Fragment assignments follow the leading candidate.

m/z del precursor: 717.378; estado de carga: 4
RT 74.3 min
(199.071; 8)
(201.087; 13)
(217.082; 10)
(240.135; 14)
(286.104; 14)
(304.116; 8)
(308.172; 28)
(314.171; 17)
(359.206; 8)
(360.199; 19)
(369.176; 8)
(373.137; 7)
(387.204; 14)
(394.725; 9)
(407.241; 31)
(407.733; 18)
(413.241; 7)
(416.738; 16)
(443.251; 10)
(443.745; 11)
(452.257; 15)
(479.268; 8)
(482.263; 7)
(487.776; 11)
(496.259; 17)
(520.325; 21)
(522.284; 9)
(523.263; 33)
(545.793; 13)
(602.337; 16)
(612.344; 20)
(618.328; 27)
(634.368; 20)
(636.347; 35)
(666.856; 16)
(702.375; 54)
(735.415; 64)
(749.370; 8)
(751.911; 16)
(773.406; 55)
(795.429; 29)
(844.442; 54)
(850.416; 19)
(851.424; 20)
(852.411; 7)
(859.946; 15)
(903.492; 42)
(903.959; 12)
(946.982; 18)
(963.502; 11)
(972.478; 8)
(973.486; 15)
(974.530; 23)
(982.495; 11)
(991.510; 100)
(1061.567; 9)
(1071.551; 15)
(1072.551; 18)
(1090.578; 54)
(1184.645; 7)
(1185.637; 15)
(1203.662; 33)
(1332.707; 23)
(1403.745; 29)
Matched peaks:
360.199,y4
523.263,y5 +Y
636.347,y6 +L
773.406,y7 +H
387.204,y7^2
844.442,y8 +A
991.510,y9 +F
496.259,y9^2
1090.578,y10 +V
545.793,y10^2
1203.662,y11 +L
602.337,y11^2
1332.707,y12 +E
666.856,y12^2
1403.745,y13 +A
702.375,y13^2
751.911,y14^2 +V
795.429,y15^2 +S
859.946,y16^2 +E
946.982,y18^2 +SS
982.495,y19^2 +A
308.172,b3 +GIH
407.241,b4 +V
520.325,b5 +I
634.368,b6 +N
735.415,b7 +T
416.738,b8^2 +P
452.257,b9^2 +A
487.776,b10^2 +A
1061.567,b11 +S
973.486,y19-18^2
359.206,b7-18^2
407.733,b8-18^2
443.251,b9-18^2
443.745,b9-17^2
522.284,b11-18^2
199.071,int(SE-18)
201.087,int(AE)
217.082,int(SE)
240.135,int(PAA)
286.104,int(SSE-18)
304.116,int(SSE)
314.171,int(AEL)
413.241,int(VAEL)
Peptide call: GIHVINTPAASSESVAELVFAHLYGGAR 99%
Modifications: none; Calculated mass: 2865.4773 Da; Share of listed intensity explained: 78%; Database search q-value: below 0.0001; Order taken from the database: G1-H3, G25-R28

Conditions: Sample: Maribacter sp. MAR_2009_72. Experimental condition: strain: MAR_2009_72 (DSM 29384); material: cells; medium: HaHa_100V with 0.3 g/L casamino acids; treatment: galactose; dose: 2 g/L; time: harvest at OD600 0.25. The proteins underwent trypsin digestion. The spectra come from Q Exactive HF, and fragmentation was by HCD.